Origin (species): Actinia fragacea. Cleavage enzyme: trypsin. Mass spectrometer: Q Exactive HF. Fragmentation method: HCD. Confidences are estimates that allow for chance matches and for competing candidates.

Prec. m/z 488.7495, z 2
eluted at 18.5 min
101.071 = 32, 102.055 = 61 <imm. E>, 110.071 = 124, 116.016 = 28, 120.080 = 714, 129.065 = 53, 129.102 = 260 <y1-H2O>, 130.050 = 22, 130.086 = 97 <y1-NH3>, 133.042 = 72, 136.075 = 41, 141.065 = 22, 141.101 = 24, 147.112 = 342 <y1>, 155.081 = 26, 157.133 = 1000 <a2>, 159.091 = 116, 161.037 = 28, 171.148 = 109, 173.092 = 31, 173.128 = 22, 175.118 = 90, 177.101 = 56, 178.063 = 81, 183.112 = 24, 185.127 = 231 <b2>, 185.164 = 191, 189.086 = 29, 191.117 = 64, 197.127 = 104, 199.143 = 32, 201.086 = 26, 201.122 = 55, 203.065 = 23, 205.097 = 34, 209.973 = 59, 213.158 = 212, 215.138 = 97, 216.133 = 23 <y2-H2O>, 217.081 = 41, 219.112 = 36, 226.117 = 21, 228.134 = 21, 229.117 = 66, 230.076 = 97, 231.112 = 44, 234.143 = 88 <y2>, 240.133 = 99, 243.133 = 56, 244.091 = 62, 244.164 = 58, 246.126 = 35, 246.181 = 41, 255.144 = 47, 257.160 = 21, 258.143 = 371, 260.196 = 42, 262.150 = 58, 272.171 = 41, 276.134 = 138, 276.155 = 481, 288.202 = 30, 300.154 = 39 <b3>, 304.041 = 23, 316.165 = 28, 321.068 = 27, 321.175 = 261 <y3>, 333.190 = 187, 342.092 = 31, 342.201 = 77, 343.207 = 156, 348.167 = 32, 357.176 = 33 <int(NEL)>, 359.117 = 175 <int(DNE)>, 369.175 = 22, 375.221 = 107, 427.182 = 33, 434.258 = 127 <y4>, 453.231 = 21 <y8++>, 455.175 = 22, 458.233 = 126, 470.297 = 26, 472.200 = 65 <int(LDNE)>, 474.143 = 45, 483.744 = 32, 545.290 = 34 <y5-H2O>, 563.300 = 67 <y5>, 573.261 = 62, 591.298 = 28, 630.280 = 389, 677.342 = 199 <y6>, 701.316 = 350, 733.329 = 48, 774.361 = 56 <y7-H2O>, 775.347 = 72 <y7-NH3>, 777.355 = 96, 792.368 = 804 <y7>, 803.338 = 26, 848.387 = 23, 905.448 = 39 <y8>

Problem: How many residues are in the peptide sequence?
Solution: Length: 9 residues.

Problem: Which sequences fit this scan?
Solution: ALDNELSSK
Confidence: confident

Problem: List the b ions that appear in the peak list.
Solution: b2 and b3.

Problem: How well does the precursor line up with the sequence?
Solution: The calculated m/z is 488.7509, so the error is -2.9 ppm.